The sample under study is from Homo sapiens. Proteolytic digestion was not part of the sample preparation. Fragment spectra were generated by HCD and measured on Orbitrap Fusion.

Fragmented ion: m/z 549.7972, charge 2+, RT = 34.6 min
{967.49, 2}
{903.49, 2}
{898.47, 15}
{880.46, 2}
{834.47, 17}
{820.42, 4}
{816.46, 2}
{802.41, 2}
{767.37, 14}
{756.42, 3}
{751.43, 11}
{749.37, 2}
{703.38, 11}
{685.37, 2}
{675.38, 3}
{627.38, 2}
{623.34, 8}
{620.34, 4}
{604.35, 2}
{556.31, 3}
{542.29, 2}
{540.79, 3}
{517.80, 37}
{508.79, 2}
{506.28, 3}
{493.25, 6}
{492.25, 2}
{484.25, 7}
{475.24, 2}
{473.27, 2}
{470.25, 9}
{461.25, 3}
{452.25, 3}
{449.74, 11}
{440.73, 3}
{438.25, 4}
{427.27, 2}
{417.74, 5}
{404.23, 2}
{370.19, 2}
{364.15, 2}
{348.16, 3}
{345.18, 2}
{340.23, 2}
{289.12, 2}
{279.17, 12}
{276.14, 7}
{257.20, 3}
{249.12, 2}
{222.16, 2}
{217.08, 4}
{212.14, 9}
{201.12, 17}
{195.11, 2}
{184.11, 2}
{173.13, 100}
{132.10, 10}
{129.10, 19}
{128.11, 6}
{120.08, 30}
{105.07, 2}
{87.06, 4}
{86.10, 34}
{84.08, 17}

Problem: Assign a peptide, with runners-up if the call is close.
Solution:
1) SIM[Oxidation]KKSEFL 0.99

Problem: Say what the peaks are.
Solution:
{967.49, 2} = b(8)
{903.49, 2} = b(8)-CH4SO
{898.47, 15} = y(7)
{880.46, 2} = y(7)-H2O
{834.47, 17} = y(7)-CH4SO
{820.42, 4} = b(7)
{816.46, 2} = unassigned
{802.41, 2} = b(7)-H2O
{767.37, 14} = unassigned
{756.42, 3} = b(7)-CH4SO
{751.43, 11} = y(6)
{749.37, 2} = unassigned
{703.38, 11} = unassigned
{685.37, 2} = unassigned
{675.38, 3} = unassigned
{627.38, 2} = b(6)-CH4SO
{623.34, 8} = y(5)
{620.34, 4} = unassigned
{604.35, 2} = b(5)
{556.31, 3} = unassigned
{542.29, 2} = unassigned
{540.79, 3} = prec-H2O++
{517.80, 37} = prec-CH4SO++
{508.79, 2} = unassigned
{506.28, 3} = y(8)++
{493.25, 6} = unassigned
{492.25, 2} = internal KSEF
{484.25, 7} = b(8)++
{475.24, 2} = b(8)-H2O++
{473.27, 2} = internal KKSE
{470.25, 9} = unassigned
{461.25, 3} = unassigned
{452.25, 3} = unassigned
{449.74, 11} = y(7)++
{440.73, 3} = y(7)-H2O++
{438.25, 4} = unassigned
{427.27, 2} = unassigned
{417.74, 5} = y(7)-CH4SO++
{404.23, 2} = internal M[Oxidation]KK
{370.19, 2} = unassigned
{364.15, 2} = internal SEF
{348.16, 3} = b(3)
{345.18, 2} = internal KSE
{340.23, 2} = unassigned
{289.12, 2} = unassigned
{279.17, 12} = y(2)
{276.14, 7} = internal M[Oxidation]K
{257.20, 3} = internal KK
{249.12, 2} = unassigned
{222.16, 2} = unassigned
{217.08, 4} = internal SE
{212.14, 9} = unassigned
{201.12, 17} = b(2)
{195.11, 2} = unassigned
{184.11, 2} = unassigned
{173.13, 100} = a(2)
{132.10, 10} = y(1)
{129.10, 19} = unassigned
{128.11, 6} = unassigned
{120.08, 30} = imm F
{105.07, 2} = unassigned
{87.06, 4} = unassigned
{86.10, 34} = imm L/I
{84.08, 17} = imm K-NH3

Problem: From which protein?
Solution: DNA-directed RNA polymerase III subunit RPC1 (POLR3A, O14802), residues 951 to 959.

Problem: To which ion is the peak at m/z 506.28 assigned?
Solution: The signal at m/z 506.28 corresponds to y(8)++, namely the last 8 residues (IMKKSEFL), charge 2+.